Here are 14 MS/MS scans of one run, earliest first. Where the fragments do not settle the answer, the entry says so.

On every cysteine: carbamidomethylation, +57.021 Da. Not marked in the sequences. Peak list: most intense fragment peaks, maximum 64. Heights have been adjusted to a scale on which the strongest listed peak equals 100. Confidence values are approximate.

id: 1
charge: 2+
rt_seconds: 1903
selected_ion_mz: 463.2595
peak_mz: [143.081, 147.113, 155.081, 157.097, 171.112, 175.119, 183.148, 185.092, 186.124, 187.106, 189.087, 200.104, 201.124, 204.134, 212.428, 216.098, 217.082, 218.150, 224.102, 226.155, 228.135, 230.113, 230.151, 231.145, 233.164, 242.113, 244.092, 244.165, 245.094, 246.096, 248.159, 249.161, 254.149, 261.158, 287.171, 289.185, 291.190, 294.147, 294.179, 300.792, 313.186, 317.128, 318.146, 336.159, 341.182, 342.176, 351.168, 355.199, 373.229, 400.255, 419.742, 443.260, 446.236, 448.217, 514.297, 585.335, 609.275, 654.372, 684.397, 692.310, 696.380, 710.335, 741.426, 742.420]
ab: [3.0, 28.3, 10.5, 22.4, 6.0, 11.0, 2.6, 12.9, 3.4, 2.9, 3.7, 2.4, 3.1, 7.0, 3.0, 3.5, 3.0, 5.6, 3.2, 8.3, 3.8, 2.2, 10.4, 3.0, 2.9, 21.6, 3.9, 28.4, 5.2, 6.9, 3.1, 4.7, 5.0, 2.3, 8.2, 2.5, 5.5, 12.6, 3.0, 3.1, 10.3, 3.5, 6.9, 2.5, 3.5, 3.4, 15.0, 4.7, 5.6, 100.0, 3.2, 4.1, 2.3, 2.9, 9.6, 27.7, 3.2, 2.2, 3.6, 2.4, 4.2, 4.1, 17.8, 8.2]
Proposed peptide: SPGVAAAQPK
Confidence in the match: almost certain, 99%
Order not fixed by the main ion series: A7-Q8
Annotation: 147.113 = y1, 157.097 = a2, 185.092 = b2, 224.102 = b3-H2O, 226.155 = y2-H2O, 228.135 = int GVA, 242.113 = b3, 244.165 = y2, 254.149 = int PGV, 313.186 = a4, 341.182 = b4, 342.176 = int AAAQ, 355.199 = y3-NH3, 419.742 = y9 2+, 443.260 = y4, 514.297 = y5, 585.335 = y6, 684.397 = y7, 741.426 = y8

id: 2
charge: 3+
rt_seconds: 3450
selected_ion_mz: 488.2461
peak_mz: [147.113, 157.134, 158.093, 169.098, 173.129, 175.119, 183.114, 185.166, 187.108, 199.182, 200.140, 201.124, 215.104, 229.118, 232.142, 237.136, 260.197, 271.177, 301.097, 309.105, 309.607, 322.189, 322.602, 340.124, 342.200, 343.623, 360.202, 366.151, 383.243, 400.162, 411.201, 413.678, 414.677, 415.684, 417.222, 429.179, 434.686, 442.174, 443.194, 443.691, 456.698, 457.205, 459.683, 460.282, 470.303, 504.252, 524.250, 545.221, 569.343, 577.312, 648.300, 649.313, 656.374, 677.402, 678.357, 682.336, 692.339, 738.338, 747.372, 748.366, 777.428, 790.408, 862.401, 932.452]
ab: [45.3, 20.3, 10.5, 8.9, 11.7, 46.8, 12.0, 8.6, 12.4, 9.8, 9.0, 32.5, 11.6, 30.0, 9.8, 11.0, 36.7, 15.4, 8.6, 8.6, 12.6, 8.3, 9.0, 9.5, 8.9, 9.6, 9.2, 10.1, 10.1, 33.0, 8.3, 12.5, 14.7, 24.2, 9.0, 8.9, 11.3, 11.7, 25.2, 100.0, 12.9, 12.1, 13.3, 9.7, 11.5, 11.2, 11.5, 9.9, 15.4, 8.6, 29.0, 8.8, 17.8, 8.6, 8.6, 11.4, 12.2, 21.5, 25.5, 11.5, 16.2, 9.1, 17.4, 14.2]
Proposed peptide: VDSTKEDDLAELK
Confidence in the match: highly likely, 90%
Order not fixed by the main ion series: S3-K5, E6-L9, A10-E11
Annotation: 147.113 = y1, 187.108 = a2, 215.104 = b2, 260.197 = y2, 460.282 = y4, 682.336 = y12 2+, 932.452 = y8

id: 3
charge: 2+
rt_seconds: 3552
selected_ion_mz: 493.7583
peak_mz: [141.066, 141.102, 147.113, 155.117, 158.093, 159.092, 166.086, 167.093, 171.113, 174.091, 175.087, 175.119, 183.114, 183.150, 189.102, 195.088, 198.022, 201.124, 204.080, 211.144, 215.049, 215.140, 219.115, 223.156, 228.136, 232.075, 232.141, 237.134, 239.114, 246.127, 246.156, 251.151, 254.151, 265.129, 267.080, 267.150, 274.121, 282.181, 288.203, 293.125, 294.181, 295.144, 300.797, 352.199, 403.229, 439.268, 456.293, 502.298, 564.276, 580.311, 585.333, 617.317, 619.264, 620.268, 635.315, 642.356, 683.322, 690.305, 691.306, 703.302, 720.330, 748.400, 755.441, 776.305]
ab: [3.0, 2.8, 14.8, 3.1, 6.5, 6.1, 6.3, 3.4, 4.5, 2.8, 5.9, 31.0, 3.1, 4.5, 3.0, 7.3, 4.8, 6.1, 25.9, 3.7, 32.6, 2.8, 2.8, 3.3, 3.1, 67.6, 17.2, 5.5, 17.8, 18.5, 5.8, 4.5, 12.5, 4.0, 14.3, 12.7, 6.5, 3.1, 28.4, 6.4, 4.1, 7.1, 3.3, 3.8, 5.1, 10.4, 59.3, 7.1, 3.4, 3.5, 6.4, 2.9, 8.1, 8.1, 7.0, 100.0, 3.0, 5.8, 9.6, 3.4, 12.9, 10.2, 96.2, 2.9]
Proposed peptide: ACLGEPLAR
Confidence in the match: almost certain, 99%
Order not fixed by the main ion series: A1-C2, P6-L7
Annotation: 158.093 = y1-NH3, 171.113 = int LG, 175.119 = y1, 183.150 = int PL-CO, 204.080 = a2, 211.144 = int PL, 232.075 = b2, 246.127 = int CL-CO, 246.156 = y2, 274.121 = int CL, 282.181 = int PLA, 439.268 = y4-NH3, 456.293 = y4, 585.333 = y5, 642.356 = y6, 755.441 = y7

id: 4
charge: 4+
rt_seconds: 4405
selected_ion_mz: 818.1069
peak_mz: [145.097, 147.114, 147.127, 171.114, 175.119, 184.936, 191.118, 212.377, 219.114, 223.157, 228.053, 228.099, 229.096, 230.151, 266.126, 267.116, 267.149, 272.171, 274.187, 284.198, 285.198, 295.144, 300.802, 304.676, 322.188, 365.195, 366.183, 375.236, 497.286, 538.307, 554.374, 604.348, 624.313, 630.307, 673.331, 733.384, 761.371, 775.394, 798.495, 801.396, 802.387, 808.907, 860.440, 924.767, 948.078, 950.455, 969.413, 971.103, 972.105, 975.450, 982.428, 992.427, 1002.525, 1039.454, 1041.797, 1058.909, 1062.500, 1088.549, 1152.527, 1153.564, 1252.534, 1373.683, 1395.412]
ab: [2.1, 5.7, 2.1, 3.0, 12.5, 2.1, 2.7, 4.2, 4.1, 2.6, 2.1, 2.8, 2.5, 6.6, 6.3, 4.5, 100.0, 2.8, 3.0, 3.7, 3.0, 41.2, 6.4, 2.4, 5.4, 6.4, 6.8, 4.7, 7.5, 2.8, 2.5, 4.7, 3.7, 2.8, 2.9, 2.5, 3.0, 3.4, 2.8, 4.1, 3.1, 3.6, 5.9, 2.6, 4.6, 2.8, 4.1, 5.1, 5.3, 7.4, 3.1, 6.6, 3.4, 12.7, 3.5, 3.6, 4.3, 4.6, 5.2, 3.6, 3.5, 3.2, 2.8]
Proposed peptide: FFASSIQHHVSDCTEM[Oxidation]SHLGCM[Oxidation]HYTVR
Confidence in the match: highly likely, 90%
Order not fixed by the main ion series: S4-H18, C21-H23
Annotation: 171.114 = int LG, 175.119 = y1, 191.118 = int FA-CO, 219.114 = int FA, 266.126 = int QH, 267.149 = a2, 274.187 = y2, 295.144 = b2, 366.183 = b3, 375.236 = y3, 538.307 = y4, 975.450 = y8-CH4SO, 982.428 = y7, 992.427 = y25 3+, 1039.454 = y8, 1152.527 = y9

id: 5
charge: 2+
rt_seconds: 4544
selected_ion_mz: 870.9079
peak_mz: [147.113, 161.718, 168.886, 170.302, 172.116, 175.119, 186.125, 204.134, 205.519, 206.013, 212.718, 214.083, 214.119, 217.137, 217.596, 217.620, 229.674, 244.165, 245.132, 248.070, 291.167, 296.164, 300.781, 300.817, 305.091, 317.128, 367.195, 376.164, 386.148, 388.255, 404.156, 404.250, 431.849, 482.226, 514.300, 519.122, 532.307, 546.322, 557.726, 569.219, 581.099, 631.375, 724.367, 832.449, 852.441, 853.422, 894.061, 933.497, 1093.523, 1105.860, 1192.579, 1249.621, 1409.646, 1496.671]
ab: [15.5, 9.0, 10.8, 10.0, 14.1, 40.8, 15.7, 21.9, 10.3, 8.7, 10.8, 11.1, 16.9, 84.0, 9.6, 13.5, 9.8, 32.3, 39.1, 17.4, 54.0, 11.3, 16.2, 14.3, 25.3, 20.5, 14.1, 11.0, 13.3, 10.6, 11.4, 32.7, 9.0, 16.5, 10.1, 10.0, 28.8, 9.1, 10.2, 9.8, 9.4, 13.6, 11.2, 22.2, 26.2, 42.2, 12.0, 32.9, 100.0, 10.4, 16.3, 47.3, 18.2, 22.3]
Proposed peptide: MLSCGVCTSNVQLSGK
Confidence in the match: almost certain, 99%
Order not fixed by the main ion series: M1-L2, S9-N10
Annotation: 147.113 = y1, 186.125 = y2-H2O, 204.134 = y2, 214.119 = int NV, 217.137 = a2, 245.132 = b2, 248.070 = int SC, 291.167 = y3, 305.091 = int SCG, 317.128 = int CGV, 404.156 = int SCGV, 404.250 = y4, 514.300 = y5-H2O, 532.307 = y5, 631.375 = y6, 832.449 = y8, 933.497 = y9, 1093.523 = y10, 1192.579 = y11, 1249.621 = y12, 1409.646 = y13, 1496.671 = y14

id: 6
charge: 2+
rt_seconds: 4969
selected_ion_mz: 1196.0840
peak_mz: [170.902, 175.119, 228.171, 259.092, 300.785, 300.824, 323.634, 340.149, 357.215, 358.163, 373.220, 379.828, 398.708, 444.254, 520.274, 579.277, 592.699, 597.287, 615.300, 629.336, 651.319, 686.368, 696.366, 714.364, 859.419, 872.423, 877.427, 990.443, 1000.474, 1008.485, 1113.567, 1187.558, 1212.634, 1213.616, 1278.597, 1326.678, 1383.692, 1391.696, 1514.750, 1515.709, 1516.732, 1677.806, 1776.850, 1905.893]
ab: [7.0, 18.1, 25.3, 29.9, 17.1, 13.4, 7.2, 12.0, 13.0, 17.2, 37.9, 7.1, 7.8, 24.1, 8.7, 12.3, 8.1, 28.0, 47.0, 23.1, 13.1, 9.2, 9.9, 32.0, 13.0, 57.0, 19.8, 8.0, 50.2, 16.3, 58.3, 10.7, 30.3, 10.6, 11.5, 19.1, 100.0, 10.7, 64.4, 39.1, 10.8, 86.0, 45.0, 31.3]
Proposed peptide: EEVKEVYMGNVIQGGEGQAPTR
Confidence in the match: almost certain, 99%
Order not fixed by the main ion series: G14-E16, G17-Q18, P20-T21
Annotation: 175.119 = y1, 228.171 = int VK, 259.092 = b2, 340.149 = b3-H2O, 357.215 = int EVK, 358.163 = b3, 373.220 = y3, 444.254 = y4, 520.274 = int KEVY, 597.287 = b5-H2O, 615.300 = b5, 629.336 = y6, 686.368 = a6, 696.366 = b6-H2O, 714.364 = b6, 859.419 = b7-H2O, 872.423 = y9, 877.427 = b7, 990.443 = b8-H2O, 1000.474 = y10, 1008.485 = b8, 1113.567 = y11, 1187.558 = precursor-NH3 2+, 1212.634 = y12, 1278.597 = b11, 1326.678 = y13, 1383.692 = y14, 1391.696 = b12, 1514.750 = y15, 1677.806 = y16, 1776.850 = y17, 1905.893 = y18

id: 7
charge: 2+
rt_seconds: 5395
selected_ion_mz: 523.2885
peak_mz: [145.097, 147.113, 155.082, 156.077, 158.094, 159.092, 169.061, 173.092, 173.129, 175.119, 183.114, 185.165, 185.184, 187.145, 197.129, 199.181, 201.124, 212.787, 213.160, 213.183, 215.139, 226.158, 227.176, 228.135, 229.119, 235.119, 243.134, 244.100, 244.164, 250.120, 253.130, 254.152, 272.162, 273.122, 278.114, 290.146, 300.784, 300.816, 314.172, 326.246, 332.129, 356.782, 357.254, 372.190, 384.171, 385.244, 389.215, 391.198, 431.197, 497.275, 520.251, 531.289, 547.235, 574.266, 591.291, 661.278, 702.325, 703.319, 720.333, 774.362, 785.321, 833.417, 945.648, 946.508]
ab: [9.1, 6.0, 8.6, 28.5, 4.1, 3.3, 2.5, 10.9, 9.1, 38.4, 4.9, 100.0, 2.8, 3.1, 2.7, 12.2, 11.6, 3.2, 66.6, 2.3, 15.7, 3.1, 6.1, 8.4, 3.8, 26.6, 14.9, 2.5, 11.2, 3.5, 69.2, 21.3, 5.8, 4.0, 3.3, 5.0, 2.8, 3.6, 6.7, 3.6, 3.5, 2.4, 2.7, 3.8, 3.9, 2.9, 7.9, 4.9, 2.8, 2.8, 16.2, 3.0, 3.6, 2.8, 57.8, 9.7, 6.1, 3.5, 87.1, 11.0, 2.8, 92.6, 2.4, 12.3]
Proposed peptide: VLIEAMVDR
Confidence in the match: almost certain, 99%
Order not fixed by the main ion series: none
Annotation: 158.094 = y1-NH3, 175.119 = y1, 185.165 = a2, 199.181 = int LI-CO, 213.160 = b2, 215.139 = int IE-CO, 227.176 = int LI, 243.134 = int IE, 273.122 = y2-NH3, 290.146 = y2, 314.172 = int IEA, 326.246 = b3, 332.129 = int EAM, 372.190 = y3-NH3, 389.215 = y3, 431.197 = int EAMV, 520.251 = y4, 574.266 = y5-NH3, 591.291 = y5, 702.325 = y6-H2O, 720.333 = y6, 833.417 = y7, 946.508 = y8

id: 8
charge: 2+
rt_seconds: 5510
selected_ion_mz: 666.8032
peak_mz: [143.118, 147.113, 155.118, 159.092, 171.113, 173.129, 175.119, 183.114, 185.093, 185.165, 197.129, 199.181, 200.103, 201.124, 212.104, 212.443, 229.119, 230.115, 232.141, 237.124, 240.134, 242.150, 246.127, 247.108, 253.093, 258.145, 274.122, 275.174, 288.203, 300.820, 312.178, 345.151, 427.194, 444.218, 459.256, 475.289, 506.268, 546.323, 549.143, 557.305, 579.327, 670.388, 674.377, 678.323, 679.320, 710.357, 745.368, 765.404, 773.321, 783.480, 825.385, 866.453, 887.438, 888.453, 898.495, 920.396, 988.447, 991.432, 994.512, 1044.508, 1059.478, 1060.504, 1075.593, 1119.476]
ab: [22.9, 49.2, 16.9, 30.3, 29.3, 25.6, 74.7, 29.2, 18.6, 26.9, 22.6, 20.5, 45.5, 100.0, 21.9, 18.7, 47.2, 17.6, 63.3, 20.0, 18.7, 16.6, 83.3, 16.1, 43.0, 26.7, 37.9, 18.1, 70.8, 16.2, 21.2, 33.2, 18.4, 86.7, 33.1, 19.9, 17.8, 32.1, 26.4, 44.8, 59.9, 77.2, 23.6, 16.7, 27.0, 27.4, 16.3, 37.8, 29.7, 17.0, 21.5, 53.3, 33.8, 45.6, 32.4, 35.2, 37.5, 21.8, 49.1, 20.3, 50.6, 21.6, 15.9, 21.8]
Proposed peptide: CLAYDFYPQR
Confidence in the match: almost certain, 98%
Order not fixed by the main ion series: C1-L2, F6-Q9
Annotation: 175.119 = y1, 246.127 = a2, 274.122 = b2, 710.357 = y5, 825.385 = y6, 988.447 = y7, 1059.478 = y8

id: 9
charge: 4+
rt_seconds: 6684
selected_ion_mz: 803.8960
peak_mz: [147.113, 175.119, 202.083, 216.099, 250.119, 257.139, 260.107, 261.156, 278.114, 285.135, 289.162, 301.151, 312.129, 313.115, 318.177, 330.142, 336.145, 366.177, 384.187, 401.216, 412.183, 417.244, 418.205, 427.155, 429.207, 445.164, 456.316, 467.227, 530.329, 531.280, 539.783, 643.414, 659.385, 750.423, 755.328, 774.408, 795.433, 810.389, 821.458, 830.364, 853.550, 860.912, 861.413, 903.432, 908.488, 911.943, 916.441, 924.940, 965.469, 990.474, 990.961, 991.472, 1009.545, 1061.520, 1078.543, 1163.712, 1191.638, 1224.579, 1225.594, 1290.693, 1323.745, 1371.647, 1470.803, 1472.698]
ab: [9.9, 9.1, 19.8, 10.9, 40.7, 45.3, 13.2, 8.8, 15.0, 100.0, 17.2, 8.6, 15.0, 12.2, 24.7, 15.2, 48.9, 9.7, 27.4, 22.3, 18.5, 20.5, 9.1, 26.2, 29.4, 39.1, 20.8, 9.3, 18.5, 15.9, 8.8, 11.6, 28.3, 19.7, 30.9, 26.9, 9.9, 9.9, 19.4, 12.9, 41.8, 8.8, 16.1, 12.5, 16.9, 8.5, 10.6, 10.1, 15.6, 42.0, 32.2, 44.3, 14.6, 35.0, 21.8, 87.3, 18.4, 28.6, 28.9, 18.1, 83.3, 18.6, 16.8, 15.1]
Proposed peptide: NYSEGLTVHTHIVSTSNFSETSAFM[Oxidation]PVLK
Confidence in the match: highly likely, 90%
Order not fixed by the main ion series: N1-Y2, S3-F18, S19-E20, F24-M25, P26-L28
Annotation: 147.113 = y1, 250.119 = a2, 260.107 = b2-H2O, 278.114 = b2, 456.316 = y4, 750.423 = y6, 821.458 = y7, 908.488 = y8, 911.943 = b17-H2O 2+, 1009.545 = y9, 1225.594 = y11
Looks chimeric with: AGSNVMQTFTFYASEDKLENR (3+, m/z 803.38): 175.119 = y1, 216.099 = b3, 289.162 = y2, 330.142 = b4, 418.205 = y3, 429.207 = b5, 659.385 = y5, 774.408 = y6, 1061.520 = y9, 1224.579 = y10, 1371.647 = y11, 1472.698 = y12

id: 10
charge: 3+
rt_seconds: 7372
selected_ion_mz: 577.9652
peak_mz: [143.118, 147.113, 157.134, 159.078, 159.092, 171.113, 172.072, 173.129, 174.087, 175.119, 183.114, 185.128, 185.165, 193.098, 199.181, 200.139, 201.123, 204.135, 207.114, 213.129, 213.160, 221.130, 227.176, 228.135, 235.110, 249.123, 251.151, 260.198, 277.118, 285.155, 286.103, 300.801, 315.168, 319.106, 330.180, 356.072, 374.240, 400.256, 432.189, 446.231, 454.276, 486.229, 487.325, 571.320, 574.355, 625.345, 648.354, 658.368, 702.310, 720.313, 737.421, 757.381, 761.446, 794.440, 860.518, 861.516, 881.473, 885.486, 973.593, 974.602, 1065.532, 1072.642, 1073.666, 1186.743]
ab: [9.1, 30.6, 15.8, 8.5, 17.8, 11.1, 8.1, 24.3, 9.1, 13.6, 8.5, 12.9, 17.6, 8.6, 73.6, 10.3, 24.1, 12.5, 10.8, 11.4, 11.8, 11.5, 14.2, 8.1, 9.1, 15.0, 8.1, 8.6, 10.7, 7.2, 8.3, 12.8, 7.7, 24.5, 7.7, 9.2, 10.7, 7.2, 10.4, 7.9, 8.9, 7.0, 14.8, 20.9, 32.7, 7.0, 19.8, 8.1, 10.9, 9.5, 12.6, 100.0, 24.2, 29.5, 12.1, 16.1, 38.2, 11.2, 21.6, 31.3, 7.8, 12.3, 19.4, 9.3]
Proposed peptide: FSIDTSSISGYSLNIK
Confidence in the match: almost certain, 99%
Order not fixed by the main ion series: F1-S2, I3-I8
Annotation: 147.113 = y1, 207.114 = a2, 235.110 = b2, 260.198 = y2, 315.168 = int SLN, 330.180 = b3-H2O, 374.240 = y3, 487.325 = y4, 574.355 = y5, 720.313 = b7-H2O, 737.421 = y6, 794.440 = y7, 881.473 = y8
Looks chimeric with: LLGNM[Oxidation]IVIVLGHHLGK (3+, m/z 577.34): 204.135 = y2, 227.176 = b2, 454.276 = y4, 648.354 = y6, 761.446 = y7, 973.593 = y9

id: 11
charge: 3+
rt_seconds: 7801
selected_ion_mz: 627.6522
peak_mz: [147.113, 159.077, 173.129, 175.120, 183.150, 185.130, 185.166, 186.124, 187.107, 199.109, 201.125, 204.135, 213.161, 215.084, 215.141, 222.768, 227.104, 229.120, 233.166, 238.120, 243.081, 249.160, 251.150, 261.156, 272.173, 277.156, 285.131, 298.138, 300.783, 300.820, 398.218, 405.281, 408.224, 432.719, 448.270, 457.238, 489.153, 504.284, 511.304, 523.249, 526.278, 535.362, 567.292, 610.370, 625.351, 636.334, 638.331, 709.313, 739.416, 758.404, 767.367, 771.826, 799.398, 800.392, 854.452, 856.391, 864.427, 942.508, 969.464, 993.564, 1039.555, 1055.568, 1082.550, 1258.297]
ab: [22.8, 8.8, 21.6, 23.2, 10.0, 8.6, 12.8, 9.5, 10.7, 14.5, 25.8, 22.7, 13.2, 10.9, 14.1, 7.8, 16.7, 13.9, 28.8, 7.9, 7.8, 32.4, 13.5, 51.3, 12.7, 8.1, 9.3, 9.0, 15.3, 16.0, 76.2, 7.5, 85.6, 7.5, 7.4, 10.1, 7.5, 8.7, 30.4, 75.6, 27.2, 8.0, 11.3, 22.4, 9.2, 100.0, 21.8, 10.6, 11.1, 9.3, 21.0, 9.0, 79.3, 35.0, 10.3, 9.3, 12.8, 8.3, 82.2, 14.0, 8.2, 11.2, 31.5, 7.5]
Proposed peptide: IFHIVEDDLYIDFGGK
Confidence in the match: almost certain, 99%
Order not fixed by the main ion series: I1-F2, F13-G14
Annotation: 147.113 = y1, 185.166 = int IV-CO, 186.124 = y2-H2O, 187.107 = y2-NH3, 201.125 = int VE-CO, 204.135 = y2, 213.161 = int IV, 229.120 = int VE, 233.166 = a2, 249.160 = int LY-CO, 251.150 = int HI, 261.156 = b2, 277.156 = int LY, 398.218 = b3, 408.224 = y4, 511.304 = b4, 523.249 = y5, 610.370 = b5, 636.334 = y6, 739.416 = b6, 799.398 = y7, 854.452 = b7, 969.464 = b8, 1082.550 = b9

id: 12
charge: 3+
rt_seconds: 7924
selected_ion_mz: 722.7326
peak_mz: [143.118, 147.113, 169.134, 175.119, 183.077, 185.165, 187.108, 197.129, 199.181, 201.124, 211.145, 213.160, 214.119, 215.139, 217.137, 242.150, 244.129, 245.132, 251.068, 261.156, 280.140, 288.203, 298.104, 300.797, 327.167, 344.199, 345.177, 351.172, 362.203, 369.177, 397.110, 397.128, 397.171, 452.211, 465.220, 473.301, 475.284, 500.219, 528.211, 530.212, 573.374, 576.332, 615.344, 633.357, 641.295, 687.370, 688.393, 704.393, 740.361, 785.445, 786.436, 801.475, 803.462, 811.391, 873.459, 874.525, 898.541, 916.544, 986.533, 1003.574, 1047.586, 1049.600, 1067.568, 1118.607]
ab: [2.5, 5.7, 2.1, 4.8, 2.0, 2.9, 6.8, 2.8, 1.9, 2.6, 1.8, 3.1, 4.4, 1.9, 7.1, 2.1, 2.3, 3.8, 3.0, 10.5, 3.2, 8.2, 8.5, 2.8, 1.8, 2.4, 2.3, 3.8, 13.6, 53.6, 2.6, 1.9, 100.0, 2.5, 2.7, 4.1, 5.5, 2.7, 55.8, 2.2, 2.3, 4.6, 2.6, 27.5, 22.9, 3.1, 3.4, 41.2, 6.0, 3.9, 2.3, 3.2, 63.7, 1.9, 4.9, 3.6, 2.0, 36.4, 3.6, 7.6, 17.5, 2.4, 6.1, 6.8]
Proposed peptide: AAHANPPTLLLPVIHM[Oxidation]LEGR
Confidence in the match: highly likely, 90%
Order not fixed by the main ion series: A1-H3, A4-N5, P6-L9, P12-G19
Annotation: 175.119 = y1, 280.140 = b3, 465.220 = b5, 873.459 = b9, 986.533 = b10, 1003.574 = y9-CH4SO, 1067.568 = y9

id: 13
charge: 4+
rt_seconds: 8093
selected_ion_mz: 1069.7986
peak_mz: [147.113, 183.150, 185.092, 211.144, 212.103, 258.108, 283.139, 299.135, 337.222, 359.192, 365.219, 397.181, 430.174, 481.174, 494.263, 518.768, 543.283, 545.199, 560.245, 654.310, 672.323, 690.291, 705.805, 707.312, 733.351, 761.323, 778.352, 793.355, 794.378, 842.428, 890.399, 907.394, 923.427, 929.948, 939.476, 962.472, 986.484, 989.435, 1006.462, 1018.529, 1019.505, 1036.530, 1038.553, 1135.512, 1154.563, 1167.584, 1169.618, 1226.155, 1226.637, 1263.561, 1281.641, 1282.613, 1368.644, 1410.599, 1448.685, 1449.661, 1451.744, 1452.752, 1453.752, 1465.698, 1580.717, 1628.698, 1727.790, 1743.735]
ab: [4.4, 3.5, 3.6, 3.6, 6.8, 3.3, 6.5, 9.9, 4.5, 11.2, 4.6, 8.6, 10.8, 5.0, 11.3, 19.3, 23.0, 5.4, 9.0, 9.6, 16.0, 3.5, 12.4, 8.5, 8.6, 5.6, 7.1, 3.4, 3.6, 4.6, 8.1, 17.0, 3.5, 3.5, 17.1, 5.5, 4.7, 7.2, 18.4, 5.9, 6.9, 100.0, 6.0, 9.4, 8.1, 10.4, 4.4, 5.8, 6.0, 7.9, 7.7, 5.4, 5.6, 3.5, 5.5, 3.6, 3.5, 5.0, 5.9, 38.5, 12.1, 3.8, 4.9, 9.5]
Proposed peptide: AFVAHGGTNGIYEAIYHGIPIVGIPLFADQPDNINHM[Oxidation]VAK
Confidence in the match: about even, 60%
Annotation: 147.113 = y1, 929.948 = b18 2+, 986.484 = b19 2+, 1154.563 = y10, 1169.618 = b23 2+, 1226.155 = b24 2+, 1282.613 = y11
Looks chimeric with: NPANYFAEVEQM[Oxidation]AFDPSNMPPGIEPSPDK (3+, m/z 1070.15): 212.103 = b2, 283.139 = b3, 359.192 = y3, 397.181 = b4, 560.245 = b5, 672.323 = y6, 707.312 = b6, 778.352 = b7, 842.428 = y8, 907.394 = b8, 939.476 = y9, 1006.462 = b9, 1036.530 = y10, 1135.512 = b10, 1263.561 = b11, 1368.644 = y13, 1410.599 = b12, 1465.698 = y14, 1580.717 = y15, 1628.698 = b14, 1727.790 = y16, 1743.735 = b15

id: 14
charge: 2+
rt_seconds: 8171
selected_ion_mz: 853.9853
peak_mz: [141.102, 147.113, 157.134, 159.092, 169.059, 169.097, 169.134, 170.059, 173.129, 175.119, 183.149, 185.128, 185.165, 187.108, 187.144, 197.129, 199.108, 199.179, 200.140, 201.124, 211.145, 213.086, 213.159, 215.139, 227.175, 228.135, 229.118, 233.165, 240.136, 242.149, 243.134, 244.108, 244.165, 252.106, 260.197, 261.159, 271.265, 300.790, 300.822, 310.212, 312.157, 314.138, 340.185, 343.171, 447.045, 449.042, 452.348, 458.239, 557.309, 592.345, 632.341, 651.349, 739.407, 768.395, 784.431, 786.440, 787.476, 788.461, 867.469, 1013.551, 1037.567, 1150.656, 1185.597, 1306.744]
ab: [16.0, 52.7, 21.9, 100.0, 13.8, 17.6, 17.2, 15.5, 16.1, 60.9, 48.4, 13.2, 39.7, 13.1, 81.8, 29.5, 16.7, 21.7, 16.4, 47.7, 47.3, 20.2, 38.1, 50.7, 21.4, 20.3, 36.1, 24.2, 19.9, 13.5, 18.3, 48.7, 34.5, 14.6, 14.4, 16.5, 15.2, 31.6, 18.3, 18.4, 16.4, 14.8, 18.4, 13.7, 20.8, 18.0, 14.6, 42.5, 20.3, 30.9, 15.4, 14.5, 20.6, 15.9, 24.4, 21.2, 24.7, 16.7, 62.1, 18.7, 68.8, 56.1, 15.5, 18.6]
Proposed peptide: TIWGVLGLGAFGFQLK
Confidence in the match: almost certain, 99%
Order not fixed by the main ion series: T1-I2, G7-L8, G9-A10, G12-Q14
Annotation: 147.113 = y1, 159.092 = imm. W, 187.144 = a2, 197.129 = b2-H2O, 215.139 = b2, 228.135 = int GLG, 242.149 = int LGA, 260.197 = y2, 458.239 = b4, 557.309 = b5, 592.345 = y5, 739.407 = y6, 867.469 = y8, 1037.567 = y10, 1150.656 = y11, 1306.744 = y13

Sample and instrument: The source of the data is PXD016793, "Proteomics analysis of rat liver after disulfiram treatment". The sample is from Rattus norvegicus. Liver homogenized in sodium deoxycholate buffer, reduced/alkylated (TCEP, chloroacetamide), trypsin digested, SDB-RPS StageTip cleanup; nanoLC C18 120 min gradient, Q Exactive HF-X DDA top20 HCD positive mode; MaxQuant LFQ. Experimental condition: strain: Sprague-Dawley; material: liver; treatment: disulfiram; dose: 100 mg/kg body weight; medium: standard diet; time: 12 weeks. Digestion was done with trypsin. For these spectra the fragmentation method was HCD.